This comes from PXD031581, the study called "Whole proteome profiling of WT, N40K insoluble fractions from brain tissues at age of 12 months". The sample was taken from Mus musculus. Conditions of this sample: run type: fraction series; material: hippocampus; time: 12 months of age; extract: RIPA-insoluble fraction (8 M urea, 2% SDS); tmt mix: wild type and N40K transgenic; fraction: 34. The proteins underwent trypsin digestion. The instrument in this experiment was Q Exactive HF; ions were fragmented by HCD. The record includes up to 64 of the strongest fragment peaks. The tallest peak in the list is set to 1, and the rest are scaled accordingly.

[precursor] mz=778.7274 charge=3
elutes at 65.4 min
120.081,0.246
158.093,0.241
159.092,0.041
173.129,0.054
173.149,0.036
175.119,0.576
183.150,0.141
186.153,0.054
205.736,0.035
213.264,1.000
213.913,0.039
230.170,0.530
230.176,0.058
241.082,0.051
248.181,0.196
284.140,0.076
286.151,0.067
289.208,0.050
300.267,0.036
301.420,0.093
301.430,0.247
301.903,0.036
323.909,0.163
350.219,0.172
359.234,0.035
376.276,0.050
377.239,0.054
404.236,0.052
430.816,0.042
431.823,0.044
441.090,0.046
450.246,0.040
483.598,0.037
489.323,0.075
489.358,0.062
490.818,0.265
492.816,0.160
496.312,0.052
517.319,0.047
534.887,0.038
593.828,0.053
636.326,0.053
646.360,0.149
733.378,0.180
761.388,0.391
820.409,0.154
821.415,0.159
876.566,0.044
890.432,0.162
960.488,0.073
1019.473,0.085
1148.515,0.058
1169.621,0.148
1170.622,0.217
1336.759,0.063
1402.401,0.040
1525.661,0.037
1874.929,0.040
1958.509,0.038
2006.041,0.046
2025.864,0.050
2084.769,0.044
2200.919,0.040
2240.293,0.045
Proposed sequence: (+229.16)-SSLEDEEEPIRSPWFGAR
Confidence: 0.99
Modifications: a TMT 6/10/11-plex tag on the N-terminus
Theoretical neutral mass: 2333.1491 Da
Error: +4.8 ppm
Matched intensity: 46%
Bonds covered: 12 of 17
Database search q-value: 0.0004
Source protein: G-protein coupled receptor-associated sorting protein 1 (Gprasp1, Q5U4C1)
Protein positions: 628-645
Protein's organism: Mus musculus
What each peak is:
m/z 120.081: immonium F
m/z 158.093: y1-17
m/z 159.092: immonium W
m/z 175.119: y1
m/z 230.170: intact tag
m/z 286.151: y3-17
m/z 289.208: a1
m/z 404.236: b2
m/z 450.246: y4
m/z 489.323: a3
m/z 517.319: b3
m/z 593.828: y10^2
m/z 636.326: y5
m/z 646.360: b4
m/z 733.378: y6
m/z 761.388: b5
m/z 820.409: y7
m/z 821.415: y7 13C
m/z 890.432: b6
m/z 1019.473: b7
m/z 1148.515: b8
m/z 1169.621: y10-17